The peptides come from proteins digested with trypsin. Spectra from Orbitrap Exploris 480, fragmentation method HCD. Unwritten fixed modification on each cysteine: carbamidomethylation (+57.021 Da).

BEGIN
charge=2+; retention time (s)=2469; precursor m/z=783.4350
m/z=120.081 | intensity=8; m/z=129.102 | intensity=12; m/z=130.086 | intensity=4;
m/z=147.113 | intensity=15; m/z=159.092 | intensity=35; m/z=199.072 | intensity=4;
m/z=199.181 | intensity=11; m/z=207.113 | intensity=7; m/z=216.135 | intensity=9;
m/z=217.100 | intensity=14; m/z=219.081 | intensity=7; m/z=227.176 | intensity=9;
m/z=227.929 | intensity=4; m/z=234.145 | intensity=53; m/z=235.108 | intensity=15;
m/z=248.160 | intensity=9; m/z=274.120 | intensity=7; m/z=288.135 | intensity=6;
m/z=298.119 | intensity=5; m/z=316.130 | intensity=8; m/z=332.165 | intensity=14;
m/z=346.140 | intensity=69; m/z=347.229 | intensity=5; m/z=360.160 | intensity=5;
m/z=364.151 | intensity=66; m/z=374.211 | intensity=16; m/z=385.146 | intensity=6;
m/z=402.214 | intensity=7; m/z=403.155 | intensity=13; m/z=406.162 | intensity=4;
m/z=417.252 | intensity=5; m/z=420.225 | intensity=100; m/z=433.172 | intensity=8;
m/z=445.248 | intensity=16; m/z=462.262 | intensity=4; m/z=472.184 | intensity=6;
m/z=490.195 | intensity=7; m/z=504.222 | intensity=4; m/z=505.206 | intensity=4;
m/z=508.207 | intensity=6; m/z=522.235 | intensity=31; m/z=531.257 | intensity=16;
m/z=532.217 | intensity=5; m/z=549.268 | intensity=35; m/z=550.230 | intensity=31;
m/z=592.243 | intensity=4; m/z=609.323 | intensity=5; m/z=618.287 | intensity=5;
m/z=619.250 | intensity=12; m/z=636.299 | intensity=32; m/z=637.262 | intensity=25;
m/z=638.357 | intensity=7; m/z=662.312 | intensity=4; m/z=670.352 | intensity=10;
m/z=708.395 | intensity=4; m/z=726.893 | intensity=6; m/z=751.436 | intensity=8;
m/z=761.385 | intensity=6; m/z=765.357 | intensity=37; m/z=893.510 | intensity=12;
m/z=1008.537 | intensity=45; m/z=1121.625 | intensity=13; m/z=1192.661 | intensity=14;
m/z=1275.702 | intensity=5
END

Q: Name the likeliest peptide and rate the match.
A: ILM[Oxidation]AIN[Deamidated]GKVFDVTK
Certainty: confident, 99%

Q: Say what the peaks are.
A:
| m/z | ion |
|---|---|
| 120.081 | immonium F |
| 129.102 | y1-H2O |
| 130.086 | y1-NH3 |
| 147.113 | y1 |
| 199.181 | a2 |
| 227.176 | b2 |
| 248.160 | y2 |
| 332.165 | int LM[Oxidation]A |
| 347.229 | y3 |
| 374.211 | b3 |
| 417.252 | a4 |
| 445.248 | b4 |
| 609.323 | y5 |
| 670.352 | y12²⁺ |
| 708.395 | y6 |
| 726.893 | y13²⁺ |
| 751.436 | parent-CH4SO²⁺ |
| 893.510 | y8 |
| 1008.537 | y9 |
| 1121.625 | y10 |
| 1192.661 | y11 |
| 1275.702 | y12-CH4SO |

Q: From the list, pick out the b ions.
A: b2, b3 and b4.

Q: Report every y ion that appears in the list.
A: y1, y2, y3, y5, y6, y8, y9, y10, y11, y12 and y13.